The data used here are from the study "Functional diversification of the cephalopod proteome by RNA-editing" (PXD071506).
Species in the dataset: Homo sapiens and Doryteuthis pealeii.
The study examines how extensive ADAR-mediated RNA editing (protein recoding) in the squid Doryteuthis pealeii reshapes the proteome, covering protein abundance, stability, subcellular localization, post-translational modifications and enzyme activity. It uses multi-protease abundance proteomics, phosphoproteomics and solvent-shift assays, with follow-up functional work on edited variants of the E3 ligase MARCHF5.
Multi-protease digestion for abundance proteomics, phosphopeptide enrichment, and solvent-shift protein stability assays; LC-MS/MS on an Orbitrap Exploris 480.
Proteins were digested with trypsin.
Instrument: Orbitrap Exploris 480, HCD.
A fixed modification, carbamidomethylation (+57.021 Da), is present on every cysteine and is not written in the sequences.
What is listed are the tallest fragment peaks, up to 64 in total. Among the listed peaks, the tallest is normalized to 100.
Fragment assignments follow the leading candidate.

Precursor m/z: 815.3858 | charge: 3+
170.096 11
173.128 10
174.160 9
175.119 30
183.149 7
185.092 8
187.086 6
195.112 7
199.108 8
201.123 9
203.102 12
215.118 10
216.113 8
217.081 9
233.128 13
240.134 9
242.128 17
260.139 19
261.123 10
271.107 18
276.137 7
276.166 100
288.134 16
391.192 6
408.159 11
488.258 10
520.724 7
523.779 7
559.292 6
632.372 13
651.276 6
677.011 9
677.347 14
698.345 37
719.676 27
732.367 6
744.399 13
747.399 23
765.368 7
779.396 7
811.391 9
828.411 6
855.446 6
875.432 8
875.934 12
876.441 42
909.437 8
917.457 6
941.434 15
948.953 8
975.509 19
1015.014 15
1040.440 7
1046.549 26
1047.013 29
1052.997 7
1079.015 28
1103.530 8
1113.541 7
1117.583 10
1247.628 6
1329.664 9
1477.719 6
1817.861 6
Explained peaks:
175.119  y(1) +R
276.166  y(2) +T
391.192  y(3) +D
632.372  y(5) +KL
747.399  y(6) +D
876.441  y(7) +E
975.509  y(8) +V
488.258  y(8) 2+
1046.549  y(9) +A
523.779  y(9) 2+
1117.583  y(10) +A
559.292  y(10) 2+
811.391  y(14) 2+
875.432  y(15) 2+ +K
948.953  y(16) 2+ +M(+15.99)
1079.015  y(18) 2+ +PY
719.676  y(18) 3+
288.134  b(2) +WT
1329.664  y(12)-CH4SO
779.396  y(14)-CH4SO 2+
1047.013  y(18)-CH4SO 2+
260.139  a(2)
199.108  TP internal
217.081  DT internal
233.128  PY-CO internal
261.123  PY internal
276.137  M(+15.99)K internal
408.159  PYM(+15.99) internal
651.276  PYM(+15.99)KD internal
875.934  y(15) 2+ M+1
Sequence: WTPYM(+15.99)KDIM(+15.99)EAAVEDKLDTR - very strong, 99%
Molecular formula: C106H166N26O36S2
Error: -1.8 ppm
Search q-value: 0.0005
Neutral mass: 2443.136 Da
Order not fixed by the main ion series: W1-T2, P3-Y4, D7-E10, K16-L17